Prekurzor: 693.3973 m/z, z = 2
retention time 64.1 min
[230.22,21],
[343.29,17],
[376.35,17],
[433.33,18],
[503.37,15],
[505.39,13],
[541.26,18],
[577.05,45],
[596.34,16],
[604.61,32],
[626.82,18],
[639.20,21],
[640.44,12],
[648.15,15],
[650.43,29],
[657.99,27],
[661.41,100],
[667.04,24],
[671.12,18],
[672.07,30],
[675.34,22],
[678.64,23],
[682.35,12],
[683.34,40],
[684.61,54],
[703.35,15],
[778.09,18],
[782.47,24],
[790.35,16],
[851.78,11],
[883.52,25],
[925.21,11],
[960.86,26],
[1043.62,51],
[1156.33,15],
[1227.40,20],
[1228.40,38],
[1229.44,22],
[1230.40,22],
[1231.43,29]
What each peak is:
y1+ +K[TMT6plex] 376.35
y2+ +G 433.33
y3+ +Y 596.34
y4+ +S 683.34
y5+ +V 782.47
y6+ +T 883.52
y7+ +C[Carbamidomethyl] 1043.62
b1+ +[TMT6plex]-L 343.29
b2+ +C[Carbamidomethyl] 503.37
b4+ +TV 703.35
b5+ +S 790.35
prec-H2O++ 684.61
ID: [TMT6plex]-LC[Carbamidomethyl]TVSYGK[TMT6plex] (secure, 99%)
Molecular formula: C56[13C]8H106N12[15N]2O17S
Theoretical neutral mass: 1384.7790 Da
Precursor error: +0.7 ppm
Matched intensity: 31%
Organism: Homo sapiens

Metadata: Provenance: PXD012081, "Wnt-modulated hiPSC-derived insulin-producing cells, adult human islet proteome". This one is from Homo sapiens. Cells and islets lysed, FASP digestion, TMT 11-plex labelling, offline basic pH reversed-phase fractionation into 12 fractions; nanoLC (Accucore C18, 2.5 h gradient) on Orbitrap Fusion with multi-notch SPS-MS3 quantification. Proteins were proteolysed with trypsin. Instrument and fragmentation method: Orbitrap Fusion, CID. Low-resolution MS/MS; allow 0.5 m/z on fragment masses.